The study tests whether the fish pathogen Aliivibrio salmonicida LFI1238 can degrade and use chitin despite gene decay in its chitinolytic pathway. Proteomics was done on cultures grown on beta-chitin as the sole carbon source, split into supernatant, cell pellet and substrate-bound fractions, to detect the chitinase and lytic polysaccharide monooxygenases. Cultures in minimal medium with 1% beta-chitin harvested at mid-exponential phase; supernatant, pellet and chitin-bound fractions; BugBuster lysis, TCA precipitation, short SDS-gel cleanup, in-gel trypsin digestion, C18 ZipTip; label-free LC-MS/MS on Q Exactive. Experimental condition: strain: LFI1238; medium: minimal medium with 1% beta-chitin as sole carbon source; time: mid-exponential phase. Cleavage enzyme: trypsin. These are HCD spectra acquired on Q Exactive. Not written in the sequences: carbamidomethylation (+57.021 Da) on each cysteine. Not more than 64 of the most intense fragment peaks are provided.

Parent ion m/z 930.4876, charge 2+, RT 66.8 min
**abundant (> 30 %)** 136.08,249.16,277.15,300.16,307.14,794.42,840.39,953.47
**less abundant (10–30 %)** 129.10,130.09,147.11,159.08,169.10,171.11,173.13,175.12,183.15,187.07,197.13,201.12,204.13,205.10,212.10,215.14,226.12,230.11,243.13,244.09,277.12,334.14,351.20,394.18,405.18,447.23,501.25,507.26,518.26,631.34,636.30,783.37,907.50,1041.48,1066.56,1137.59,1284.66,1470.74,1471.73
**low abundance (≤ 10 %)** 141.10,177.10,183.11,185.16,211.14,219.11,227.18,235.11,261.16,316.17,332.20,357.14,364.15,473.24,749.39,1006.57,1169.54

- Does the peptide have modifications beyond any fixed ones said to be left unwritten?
  No, there is none to report.

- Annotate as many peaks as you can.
  y(1) +K (147.11), y(2) +C (307.14), y(3) +S (394.18), y(4) +L (507.26), y(5) +E (636.30), y(6) +F (783.37), y(7) +G (840.39), y(8) +L (953.47), y(9) +I (1066.56), y(10) +A (1137.59), y(11) +F (1284.66), y(13) +GE (1470.74), b(2) +LY (277.15), y(1)-H2O (129.10), y(1)-NH3 (130.09), a(2) (249.16), int LG (171.11), int LS-CO (173.13), int GF-CO (177.10), int LS-H2O (183.11), int GE (187.07), int LS (201.12), int GF (205.10), int EL-CO (215.14), int FA (219.11), int IL (227.18), int EL (243.13), int EF (277.12), int LGE (300.16), int FAI (332.20), int GEF (334.14), int GEFA (405.18), int LGEF (447.23), imm. Y (136.08)

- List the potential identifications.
  LYLGEFAILGFELSCK (prob. 0.99)
Looks chimeric with: TGAFSEFLVIPAFNAFK, 2+, precursor 929.99. Ions: b(2) (159.08), b(3) (230.11), y(7) (794.42), y(8) (907.50), y(9) (1006.57)